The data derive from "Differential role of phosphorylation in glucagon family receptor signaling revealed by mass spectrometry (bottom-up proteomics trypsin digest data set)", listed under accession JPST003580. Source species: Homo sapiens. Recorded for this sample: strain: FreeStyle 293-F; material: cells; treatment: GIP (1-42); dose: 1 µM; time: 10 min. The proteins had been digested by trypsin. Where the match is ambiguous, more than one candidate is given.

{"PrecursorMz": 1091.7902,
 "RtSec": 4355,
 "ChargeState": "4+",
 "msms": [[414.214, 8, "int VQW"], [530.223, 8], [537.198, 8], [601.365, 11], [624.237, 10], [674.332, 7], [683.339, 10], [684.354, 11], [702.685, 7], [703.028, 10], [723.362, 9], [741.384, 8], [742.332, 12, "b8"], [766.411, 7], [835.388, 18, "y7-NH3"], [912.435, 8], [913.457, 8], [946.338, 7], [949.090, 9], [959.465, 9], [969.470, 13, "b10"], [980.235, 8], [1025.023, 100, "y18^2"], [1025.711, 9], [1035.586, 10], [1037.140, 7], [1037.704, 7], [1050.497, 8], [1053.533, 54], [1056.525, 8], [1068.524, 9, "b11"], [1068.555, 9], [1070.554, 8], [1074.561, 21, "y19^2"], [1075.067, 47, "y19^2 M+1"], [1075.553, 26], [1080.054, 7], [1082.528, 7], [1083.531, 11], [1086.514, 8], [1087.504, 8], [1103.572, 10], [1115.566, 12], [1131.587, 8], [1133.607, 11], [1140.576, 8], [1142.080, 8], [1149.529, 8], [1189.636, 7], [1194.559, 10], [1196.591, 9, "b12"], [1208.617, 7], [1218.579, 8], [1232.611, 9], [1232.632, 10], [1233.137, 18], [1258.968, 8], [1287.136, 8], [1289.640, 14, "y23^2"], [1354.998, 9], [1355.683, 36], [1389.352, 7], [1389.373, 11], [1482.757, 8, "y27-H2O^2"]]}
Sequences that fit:
  (cam)-GSTPEAAAQVVQWVSFADSDIVPPASTWVFPTLGIM(ox)HHNK (25%)
  anything else (75%)
Neutral mass: 4363.132 Da